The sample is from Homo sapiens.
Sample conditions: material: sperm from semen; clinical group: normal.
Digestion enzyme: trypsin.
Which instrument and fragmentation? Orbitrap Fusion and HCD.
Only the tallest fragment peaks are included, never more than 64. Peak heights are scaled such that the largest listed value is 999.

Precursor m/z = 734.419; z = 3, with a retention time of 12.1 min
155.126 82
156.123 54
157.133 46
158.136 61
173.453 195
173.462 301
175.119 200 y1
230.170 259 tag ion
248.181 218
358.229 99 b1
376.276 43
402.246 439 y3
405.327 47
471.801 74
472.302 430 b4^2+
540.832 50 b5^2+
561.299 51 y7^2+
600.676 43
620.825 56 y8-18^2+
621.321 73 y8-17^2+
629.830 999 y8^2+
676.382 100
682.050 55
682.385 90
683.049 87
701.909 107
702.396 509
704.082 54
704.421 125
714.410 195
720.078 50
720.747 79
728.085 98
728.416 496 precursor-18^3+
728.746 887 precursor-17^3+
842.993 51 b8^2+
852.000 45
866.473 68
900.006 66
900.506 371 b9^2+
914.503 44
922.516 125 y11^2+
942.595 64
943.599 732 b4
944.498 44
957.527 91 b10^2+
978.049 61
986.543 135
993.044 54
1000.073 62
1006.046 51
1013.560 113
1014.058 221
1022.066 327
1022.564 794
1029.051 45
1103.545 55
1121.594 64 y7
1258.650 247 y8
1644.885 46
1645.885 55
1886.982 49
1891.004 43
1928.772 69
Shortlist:
  [TMT6plex]-QLK[TMT6plex]DHSC[Carbamidomethyl]K[TMT6plex]DNIR	very strong, 99%
PTMs: a TMT 6/10/11-plex tag on the N-terminus, a TMT 6/10/11-plex tag on K3, carbamidomethylation on C7 and a TMT 6/10/11-plex tag on K8; Calculated mass: 2200.2355 Da; Explained intensity: 52%; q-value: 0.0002; Organism: Homo sapiens; Measured neutral mass: 2200.235 Da